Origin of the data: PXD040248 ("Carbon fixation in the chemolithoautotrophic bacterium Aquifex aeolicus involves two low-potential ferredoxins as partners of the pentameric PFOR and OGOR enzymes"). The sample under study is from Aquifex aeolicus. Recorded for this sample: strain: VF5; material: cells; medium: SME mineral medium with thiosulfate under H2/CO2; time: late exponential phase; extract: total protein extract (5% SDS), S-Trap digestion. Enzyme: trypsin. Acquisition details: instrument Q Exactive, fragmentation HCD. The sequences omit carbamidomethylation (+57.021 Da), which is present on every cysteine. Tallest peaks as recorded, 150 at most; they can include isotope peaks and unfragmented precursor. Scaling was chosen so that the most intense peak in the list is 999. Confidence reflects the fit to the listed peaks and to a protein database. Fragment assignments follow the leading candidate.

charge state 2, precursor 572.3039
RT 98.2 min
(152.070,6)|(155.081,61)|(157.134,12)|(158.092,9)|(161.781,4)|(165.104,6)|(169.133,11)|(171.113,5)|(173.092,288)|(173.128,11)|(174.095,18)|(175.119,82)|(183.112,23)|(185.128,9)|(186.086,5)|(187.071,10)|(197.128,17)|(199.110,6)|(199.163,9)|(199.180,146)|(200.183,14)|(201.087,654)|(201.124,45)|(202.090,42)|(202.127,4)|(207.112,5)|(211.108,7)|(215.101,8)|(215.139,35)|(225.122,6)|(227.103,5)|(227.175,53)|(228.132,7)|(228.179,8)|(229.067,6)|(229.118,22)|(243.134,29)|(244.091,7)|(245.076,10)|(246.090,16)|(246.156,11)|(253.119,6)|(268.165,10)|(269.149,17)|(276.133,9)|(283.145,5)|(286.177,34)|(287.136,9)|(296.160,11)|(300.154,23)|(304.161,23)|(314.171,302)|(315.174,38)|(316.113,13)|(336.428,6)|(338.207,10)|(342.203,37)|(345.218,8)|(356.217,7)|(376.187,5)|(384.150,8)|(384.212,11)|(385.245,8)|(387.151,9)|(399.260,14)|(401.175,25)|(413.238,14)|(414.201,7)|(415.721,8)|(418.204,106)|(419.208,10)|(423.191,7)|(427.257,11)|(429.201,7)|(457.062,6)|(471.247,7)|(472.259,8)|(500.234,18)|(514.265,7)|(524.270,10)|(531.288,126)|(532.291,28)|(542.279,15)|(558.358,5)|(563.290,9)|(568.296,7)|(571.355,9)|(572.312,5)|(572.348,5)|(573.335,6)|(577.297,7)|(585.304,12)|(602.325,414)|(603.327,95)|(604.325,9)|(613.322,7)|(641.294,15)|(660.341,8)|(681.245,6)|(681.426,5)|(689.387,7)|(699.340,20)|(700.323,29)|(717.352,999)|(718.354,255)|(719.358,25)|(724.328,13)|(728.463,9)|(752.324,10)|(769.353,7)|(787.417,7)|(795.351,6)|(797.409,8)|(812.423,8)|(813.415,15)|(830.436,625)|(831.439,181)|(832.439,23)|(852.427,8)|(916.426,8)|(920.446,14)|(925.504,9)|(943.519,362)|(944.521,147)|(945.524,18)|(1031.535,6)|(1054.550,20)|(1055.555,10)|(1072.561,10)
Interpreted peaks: 157.13 int. AL-CO; 158.09 y1-NH3; 173.09 a2; 174.10 a2 isotope; 175.12 y1; 185.13 int. AL; 187.07 int. DA; 199.18 int. LL-CO; 200.18 int. LL-CO isotope; 201.09 b2; 202.09 b2 isotope; 215.14 int. EL-CO; 225.12 int. EL-H2O; 227.18 int. LL; 228.13 int. LN; 228.18 int. LL isotope; 243.13 int. EL; 244.09 int. NE; 286.18 a3; 287.14 y2-NH3; 296.16 b3-H2O; 300.15 int. LDA; 304.16 y2; 314.17 b3; 315.17 b3 isotope; 338.21 int. ELL-H2O; 342.20 int. LLD; 356.22 int. ELL; 399.26 a4; 401.18 y3-NH3; 413.24 int. LLDA; 414.20 int. DALN; 415.72 y7++; 418.20 y3; 419.21 y3 isotope; 427.26 b4; 471.25 int. ELLD; 472.26 y8++; 514.27 y4-NH3; 524.27 b5-H2O; 531.29 y4; 532.29 y4 isotope; 542.28 b5; 585.30 y5-NH3; 602.33 y5; 603.33 y5 isotope; 604.33 y5 2nd isotope; 613.32 b6; 699.34 y6-H2O; 700.32 y6-NH3; 717.35 y6; 718.35 y6 isotope; 719.36 y6 2nd isotope; 812.42 y7-H2O; 813.42 y7-NH3; 830.44 y7; 831.44 y7 isotope; 832.44 y7 2nd isotope; 925.50 y8-H2O; 943.52 y8; 944.52 y8 isotope; 945.52 y8 2nd isotope; 1054.55 y9-H2O; 1055.56 y9-H2O isotope; 1072.56 y9
Peptide: AELLDALNER
Confidence: high
Modified residues: none
Formula: C48H82N14O18
Intensity explained: 90%
Precursor neutral mass: 1142.593 Da
Looks chimeric with: EVFQAFM[Oxidation]EK/2 at m/z 572.77, with 229.12 b2; 376.19 b3; 423.19 y3; 641.29 y5; 769.35 y6; 916.43 y7